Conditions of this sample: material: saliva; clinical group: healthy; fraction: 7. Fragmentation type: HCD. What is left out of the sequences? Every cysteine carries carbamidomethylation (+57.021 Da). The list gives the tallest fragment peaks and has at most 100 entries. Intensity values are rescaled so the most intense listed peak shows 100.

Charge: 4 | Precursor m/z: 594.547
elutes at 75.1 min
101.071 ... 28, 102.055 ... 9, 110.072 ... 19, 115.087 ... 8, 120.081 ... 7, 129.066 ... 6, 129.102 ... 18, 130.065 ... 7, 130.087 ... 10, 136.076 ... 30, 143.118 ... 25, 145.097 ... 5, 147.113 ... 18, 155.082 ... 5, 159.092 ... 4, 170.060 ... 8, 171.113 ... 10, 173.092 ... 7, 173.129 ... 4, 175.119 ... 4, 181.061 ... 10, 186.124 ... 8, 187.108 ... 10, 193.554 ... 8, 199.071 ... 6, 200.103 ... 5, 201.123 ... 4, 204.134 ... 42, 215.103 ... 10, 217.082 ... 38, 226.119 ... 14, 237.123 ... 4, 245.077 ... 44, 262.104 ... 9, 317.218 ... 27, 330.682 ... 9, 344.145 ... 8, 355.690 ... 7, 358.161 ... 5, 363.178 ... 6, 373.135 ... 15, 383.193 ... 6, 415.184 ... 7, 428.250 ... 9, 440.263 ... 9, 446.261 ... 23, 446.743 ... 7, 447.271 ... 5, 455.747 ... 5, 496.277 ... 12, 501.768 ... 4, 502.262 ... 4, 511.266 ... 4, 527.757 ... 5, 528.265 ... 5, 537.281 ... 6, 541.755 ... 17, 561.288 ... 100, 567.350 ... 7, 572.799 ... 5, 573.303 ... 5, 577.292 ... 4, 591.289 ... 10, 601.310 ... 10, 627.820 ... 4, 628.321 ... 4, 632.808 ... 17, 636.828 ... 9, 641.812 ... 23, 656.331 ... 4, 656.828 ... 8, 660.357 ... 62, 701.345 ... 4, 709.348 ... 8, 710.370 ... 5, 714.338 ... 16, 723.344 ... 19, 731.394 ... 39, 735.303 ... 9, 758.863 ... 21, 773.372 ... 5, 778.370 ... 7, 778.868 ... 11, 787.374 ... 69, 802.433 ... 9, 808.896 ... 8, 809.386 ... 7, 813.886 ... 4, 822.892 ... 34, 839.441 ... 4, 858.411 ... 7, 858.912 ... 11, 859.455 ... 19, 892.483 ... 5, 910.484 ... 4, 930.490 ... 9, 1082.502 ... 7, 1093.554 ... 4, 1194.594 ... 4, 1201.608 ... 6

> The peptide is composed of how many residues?
The peptide is 22 residues long.

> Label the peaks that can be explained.
147.113  y(1)+ +K
204.134  y(2)+ +G
317.218  y(3)+ +L
446.261  y(4)+ +E
561.288  y(5)+ +D
660.357  y(6)+ +V
330.682  y(6)++
731.394  y(7)+ +A
802.433  y(8)+ +A
859.455  y(9)+ +G
930.490  y(10)+ +A
1093.554  y(11)+ +Y
1194.594  y(12)+ +T
245.077  b(2)+ +DE
373.135  b(3)+ +Q
735.303  b(6)+ +PQH
1082.502  b(9)+ +PLH
541.755  b(9)++
591.289  b(10)++ +V
641.812  b(11)++ +T
723.344  b(12)++ +Y
758.863  b(13)++ +A
787.374  b(14)++ +G
822.892  b(15)++ +A
858.411  b(16)++ +A
129.102  y(1)-H2O+
130.087  y(1)-NH3+
186.124  y(2)-H2O+
187.108  y(2)-NH3+
428.250  y(4)-H2O+
632.808  b(11)-H2O++
714.338  b(12)-H2O++
778.370  b(14)-H2O++
778.868  b(14)-NH3++
813.886  b(15)-H2O++
217.082  a(2)+
129.066  AG internal
143.118  AV-CO internal
171.113  AV internal
173.129  VT-CO internal
200.103  AGA internal
201.123  VT internal
215.103  VD internal
226.119  QP internal
344.145  VDE internal
358.161  DEL internal
363.178  PQH internal
415.184  AVDE internal
447.271  PLHV internal
710.370  PQHPLH internal
101.071  imm. Q
102.055  imm. E
110.072  imm. H
136.076  imm. Y
858.912  b(16)++ iso1

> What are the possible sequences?
DEQPQHPLHVTYAGAAVDELGK
P(correct): 0.99